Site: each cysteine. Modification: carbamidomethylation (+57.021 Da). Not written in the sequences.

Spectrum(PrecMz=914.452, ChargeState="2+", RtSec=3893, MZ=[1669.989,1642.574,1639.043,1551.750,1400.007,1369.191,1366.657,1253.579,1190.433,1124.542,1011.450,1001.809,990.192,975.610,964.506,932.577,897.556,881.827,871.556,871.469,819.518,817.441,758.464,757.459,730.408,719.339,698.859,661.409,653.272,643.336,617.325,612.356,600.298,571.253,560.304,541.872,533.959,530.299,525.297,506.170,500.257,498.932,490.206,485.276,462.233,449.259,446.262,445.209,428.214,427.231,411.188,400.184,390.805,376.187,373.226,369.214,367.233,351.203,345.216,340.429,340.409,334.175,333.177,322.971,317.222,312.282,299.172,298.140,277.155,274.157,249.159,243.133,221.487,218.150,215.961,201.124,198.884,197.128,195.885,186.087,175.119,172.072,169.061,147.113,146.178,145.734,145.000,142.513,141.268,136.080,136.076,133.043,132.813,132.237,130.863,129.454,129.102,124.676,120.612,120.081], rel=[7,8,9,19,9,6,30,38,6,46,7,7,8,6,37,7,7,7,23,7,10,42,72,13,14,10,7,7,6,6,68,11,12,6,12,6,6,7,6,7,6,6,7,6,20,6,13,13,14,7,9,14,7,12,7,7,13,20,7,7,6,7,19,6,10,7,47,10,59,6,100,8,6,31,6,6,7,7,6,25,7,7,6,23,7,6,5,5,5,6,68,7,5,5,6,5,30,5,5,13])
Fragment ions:
m/z 147.113: y1 +K
m/z 218.150: y2 +A
m/z 333.177: y3 +D
m/z 446.262: y4 +L
m/z 560.304: y5 +N
m/z 617.325: y6 +G
m/z 730.408: y7 +L
m/z 817.441: y8 +S
m/z 964.506: y9 +F
m/z 1124.542: y10 +C
m/z 1253.579: y11 +E
m/z 1366.657: y12 +L
m/z 1551.750: y14 +GQ
m/z 277.155: b2 +YL
m/z 334.175: b3 +G
m/z 462.233: b4 +Q
m/z 1011.450: b8
m/z 129.102: y1-H2O
m/z 201.124: y2-NH3
m/z 600.298: y6-NH3
m/z 445.209: b4-NH3
m/z 249.159: a2
m/z 172.072: int. GN
m/z 186.087: int. GQ
m/z 243.133: int. LE
m/z 299.172: int. LGQ
m/z 400.184: int. GNLD
m/z 428.214: int. GQLE
m/z 120.081: imm F
m/z 133.043: imm C(cam)
m/z 136.076: imm Y
Best match: YLGQLECFSLGNLDAK
Certainty: secure, 99%
Formula: C81H126N20O26S
Calculated mass: 1826.8873 Da
Share of listed intensity explained: 59%
Backbone bonds with an ion: 14 of 15
Residues the ladder does not order: Y1-L2

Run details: This one is from Homo sapiens. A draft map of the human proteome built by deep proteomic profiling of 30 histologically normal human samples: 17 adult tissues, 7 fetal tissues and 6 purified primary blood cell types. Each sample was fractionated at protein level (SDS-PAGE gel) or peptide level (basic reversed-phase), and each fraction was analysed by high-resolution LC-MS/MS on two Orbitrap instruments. The sample: clinical group: histologically normal; time: adult; material: CD4+ T cells; extract: basic reversed-phase peptide fractionation; method: basic reversed-phase fractionation, LTQ Orbitrap Elite; fraction: 13. Which fragmentation method? HCD.